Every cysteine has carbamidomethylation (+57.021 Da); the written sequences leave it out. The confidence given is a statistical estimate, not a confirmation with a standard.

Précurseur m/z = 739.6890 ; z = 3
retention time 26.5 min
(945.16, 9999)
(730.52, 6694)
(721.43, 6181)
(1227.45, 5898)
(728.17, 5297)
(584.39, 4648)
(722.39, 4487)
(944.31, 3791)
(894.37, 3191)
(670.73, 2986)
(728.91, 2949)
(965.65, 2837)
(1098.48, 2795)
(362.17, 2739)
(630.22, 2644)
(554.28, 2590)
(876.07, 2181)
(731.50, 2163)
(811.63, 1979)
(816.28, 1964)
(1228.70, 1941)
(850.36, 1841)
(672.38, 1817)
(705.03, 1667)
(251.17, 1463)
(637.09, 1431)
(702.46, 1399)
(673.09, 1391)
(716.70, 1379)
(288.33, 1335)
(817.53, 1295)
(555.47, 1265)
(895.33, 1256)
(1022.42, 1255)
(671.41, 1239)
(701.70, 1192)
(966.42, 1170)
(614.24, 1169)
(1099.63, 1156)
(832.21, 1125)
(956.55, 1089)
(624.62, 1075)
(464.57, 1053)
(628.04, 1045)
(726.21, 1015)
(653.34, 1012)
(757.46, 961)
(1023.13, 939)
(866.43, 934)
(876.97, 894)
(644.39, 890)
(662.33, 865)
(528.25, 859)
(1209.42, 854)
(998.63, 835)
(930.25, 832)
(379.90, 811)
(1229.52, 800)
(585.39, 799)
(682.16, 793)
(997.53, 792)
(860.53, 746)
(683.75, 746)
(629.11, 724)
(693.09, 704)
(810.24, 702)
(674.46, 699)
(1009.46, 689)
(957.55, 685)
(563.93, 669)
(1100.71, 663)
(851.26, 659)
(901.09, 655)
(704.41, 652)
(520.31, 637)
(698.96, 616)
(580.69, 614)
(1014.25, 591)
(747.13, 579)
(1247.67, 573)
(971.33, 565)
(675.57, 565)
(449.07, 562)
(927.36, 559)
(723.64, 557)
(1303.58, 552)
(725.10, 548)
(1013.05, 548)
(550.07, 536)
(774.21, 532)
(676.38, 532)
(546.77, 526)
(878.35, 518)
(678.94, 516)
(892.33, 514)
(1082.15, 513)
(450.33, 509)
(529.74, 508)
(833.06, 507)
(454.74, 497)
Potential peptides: {"NSKHECTLSSQEYVHELR": 0.99}
Molecular formula: C92H145N29O33S | Theoretical neutral mass: 2216.0280 Da | Intensity explained: 31% | Bonds covered: 10 of 17 | Protein match: Protein diaphanous homolog 2 (DIAPH2, O60879) | Location: 154-171 | Neutral mass: 2216.045 Da | Residues whose order the peaks leave open: N1-K3, C6-L8, S10-Q11, H15-E16, L17-R18
Labelled peaks:
y2+	288.33
b4-H2O+	449.07
y4+	554.28
y4+ 13C	555.47
y9++	580.69
y14+++	584.39
b11++	637.09
y5+	653.34
b12++ or y17+++	701.70
a6+	728.17
y13++	811.63
y6+	816.28
b14++	832.21
y14++	876.07
y7-H2O+	927.36
y15++	944.31
y7+	945.16
b16-H2O++	956.55
b16++	965.65
y10+	1247.67

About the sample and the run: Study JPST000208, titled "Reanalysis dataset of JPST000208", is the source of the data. Taxon: Homo sapiens. Sample conditions: material: cultured cells; health: colorectal cancer; mixed cell lines: SW480 (non-metastatic) and SW620 (metastatic). The proteins underwent trypsin digestion. Run on LTQ Orbitrap Velos. MS2 resolution: low (0.5 m/z tolerance).